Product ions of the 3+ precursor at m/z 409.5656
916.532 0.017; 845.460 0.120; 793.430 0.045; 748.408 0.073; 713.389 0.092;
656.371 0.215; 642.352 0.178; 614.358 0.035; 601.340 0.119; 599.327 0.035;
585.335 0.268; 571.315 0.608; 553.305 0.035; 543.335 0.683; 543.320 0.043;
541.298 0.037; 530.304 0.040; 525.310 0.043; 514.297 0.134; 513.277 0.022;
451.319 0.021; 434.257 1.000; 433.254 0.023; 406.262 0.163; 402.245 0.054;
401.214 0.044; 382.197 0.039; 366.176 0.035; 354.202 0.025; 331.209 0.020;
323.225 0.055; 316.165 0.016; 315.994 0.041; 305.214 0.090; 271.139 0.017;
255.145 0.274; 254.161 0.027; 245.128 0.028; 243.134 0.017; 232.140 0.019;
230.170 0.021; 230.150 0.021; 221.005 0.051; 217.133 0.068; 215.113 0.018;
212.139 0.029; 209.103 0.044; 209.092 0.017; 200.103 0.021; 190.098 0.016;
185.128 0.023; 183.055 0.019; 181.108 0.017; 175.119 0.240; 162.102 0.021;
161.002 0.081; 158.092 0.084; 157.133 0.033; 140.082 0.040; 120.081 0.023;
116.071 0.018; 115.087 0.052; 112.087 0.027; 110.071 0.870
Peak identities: y1 at 175.119, y3 at 401.214, y4 at 514.297, y5 at 585.335, y6 at 656.371, y7 at 793.430, b1 at 434.257, b2 at 571.315, b3 at 642.352, b4 at 713.389, y1-NH3 at 158.092, y2-H2O at 254.161, y2-NH3 at 255.145, b2-H2O at 553.305, a1 at 406.262, a2 at 543.320, a3 at 614.358, internal AL-CO at 157.133, internal HA-CO at 181.108, internal AL at 185.128, internal HA at 209.103, internal LE at 243.134, immonium H at 110.071, immonium R-NH3 at 112.087, tag ion at 305.214
Proposed sequence: (tmtpro)-EHAALEPR, 99%
PTMs: a TMTpro tag on the N-terminus | Formula: C47[13C]7H88N14[15N]2O16 | Theoretical neutral mass: 1225.6740 Da | Mass error: +0.8 ppm | Matched intensity: 69% | Bonds covered: 6 of 7 | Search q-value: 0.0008 | Protein match: Aconitate hydratase, mitochondrial (Aco2, Q99KI0) | Order not fixed by the main ion series: E6-P7

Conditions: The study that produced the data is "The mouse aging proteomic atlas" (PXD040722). The sample analysed here came from Mus musculus. Enzymatic digestion was performed using trypsin. Measured on Orbitrap Fusion Lumos.